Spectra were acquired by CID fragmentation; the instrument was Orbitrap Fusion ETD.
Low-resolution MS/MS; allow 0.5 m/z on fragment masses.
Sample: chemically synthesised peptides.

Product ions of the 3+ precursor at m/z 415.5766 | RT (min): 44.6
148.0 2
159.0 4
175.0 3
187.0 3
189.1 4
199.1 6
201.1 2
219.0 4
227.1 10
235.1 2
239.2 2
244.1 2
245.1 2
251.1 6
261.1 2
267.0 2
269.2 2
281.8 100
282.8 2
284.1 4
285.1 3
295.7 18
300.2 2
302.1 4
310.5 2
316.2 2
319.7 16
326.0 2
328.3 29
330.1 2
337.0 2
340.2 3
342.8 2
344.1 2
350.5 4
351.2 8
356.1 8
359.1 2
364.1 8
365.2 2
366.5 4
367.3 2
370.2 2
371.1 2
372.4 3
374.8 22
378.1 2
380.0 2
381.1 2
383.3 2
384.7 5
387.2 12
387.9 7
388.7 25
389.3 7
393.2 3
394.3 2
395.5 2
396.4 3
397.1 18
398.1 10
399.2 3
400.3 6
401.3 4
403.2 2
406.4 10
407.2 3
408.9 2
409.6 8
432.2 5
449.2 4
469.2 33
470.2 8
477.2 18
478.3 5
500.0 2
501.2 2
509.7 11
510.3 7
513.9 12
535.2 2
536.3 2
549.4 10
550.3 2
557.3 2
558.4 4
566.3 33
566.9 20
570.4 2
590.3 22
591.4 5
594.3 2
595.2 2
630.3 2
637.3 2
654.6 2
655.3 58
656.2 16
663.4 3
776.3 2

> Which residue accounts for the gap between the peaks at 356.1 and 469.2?
The spacing comes out at 113.1. That corresponds to leucine or isoleucine (L/I), residue mass 113.1.

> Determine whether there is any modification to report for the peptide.
No, none to report.

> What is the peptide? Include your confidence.
LLHLIWIHAE
Confidence: confident
Lower-ranked matches: none close

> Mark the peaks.
y_1 (148.0); W immonium (159.0); a_2 (199.1); y_2-18 (201.1); y_2 (219.0); b_2 (227.1); b_5^2 (295.7); y_5^2 (328.3); y_3 (356.1); b_3 (364.1); b_3 M+1 (365.2); y_6^2 (384.7); b_6^2 (388.7); y_4 (469.2); y_4 M+1 (470.2); b_4 (477.2); b_4 M+1 (478.3); y_8^2 (509.7); b_8^2 (513.9); b_9^2 (549.4); y_9^2 (566.3); b_5 (590.3); b_5 M+1 (591.4); y_5 (655.3); y_5 M+1 (656.2); b_6 (776.3)